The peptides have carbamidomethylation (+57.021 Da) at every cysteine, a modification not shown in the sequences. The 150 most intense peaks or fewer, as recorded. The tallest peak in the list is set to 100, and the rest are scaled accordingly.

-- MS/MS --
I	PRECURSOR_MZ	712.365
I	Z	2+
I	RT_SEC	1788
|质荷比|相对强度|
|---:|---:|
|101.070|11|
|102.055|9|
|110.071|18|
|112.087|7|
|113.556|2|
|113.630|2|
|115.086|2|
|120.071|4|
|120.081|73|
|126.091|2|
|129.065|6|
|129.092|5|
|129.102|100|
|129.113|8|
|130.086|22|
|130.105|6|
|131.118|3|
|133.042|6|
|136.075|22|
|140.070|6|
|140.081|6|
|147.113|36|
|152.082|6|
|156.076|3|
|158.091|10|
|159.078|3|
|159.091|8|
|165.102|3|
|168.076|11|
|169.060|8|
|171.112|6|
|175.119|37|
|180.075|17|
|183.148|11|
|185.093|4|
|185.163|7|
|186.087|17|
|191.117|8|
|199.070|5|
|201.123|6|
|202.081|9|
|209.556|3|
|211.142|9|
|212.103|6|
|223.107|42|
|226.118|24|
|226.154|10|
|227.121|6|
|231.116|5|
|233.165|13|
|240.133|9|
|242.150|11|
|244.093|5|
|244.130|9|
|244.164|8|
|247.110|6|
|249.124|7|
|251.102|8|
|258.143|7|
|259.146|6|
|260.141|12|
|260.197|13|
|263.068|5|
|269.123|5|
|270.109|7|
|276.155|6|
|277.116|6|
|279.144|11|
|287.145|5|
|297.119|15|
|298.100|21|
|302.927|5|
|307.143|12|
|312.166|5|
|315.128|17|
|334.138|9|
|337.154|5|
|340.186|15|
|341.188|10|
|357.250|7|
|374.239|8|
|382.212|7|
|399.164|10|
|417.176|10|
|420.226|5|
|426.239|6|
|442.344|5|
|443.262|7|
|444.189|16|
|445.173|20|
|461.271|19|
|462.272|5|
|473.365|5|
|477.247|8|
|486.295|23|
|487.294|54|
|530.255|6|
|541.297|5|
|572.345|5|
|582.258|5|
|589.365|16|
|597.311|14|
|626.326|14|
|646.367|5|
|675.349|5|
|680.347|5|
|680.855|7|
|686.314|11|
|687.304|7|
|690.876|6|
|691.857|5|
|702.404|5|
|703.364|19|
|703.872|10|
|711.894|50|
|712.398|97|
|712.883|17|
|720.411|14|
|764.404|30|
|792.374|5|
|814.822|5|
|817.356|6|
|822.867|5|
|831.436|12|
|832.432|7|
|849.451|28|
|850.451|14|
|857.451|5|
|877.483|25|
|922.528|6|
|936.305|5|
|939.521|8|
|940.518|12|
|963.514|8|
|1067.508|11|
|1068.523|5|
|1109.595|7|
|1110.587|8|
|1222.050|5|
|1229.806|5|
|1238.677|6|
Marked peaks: y1 +K at 147.113 | y2 +L at 260.197 | y3 +N at 374.239 | y4 +S at 461.271 | y5 +K at 589.365 | y6 +M at 720.411 | y7 +E at 849.451 | y9 +FI at 1109.595 | b2 +QG at 186.087 | b3 +E at 315.128 | y1-H2O at 129.102 | y1-NH3 at 130.086 | y4-H2O at 443.262 | y5-NH3 at 572.345 | y6-H2O at 702.404 | y7-H2O at 831.436 | b2-H2O at 168.076 | b2-NH3 at 169.060 | b3-H2O at 297.119 | b3-NH3 at 298.100 | b4-H2O at 444.189 | b4-NH3 at 445.173 | b6-H2O at 686.314 | b6-NH3 at 687.304 | b7-H2O at 817.356 | a1 at 101.070 | a2 at 158.091 | precursor-H2O^2 at 703.364 | int GEF at 334.138 | imm E at 102.055 | imm F at 120.081 | y1-H2O iso1 at 130.105 | y4 iso1 at 462.272 | precursor-H2O^2 iso1 at 703.872 | y7-H2O iso1 at 832.432 | y7 iso1 at 850.451
Hits:
* QGEFIEMKSNLK	secure, 99%
Modified residues: none | Elemental formula: C62H102N16O20S | Explained intensity: 37% | Backbone bonds with an ion: 9 of 11

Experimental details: Sample details: run type: standard. The peptide ions were fragmented by HCD. Source: synthetic peptides.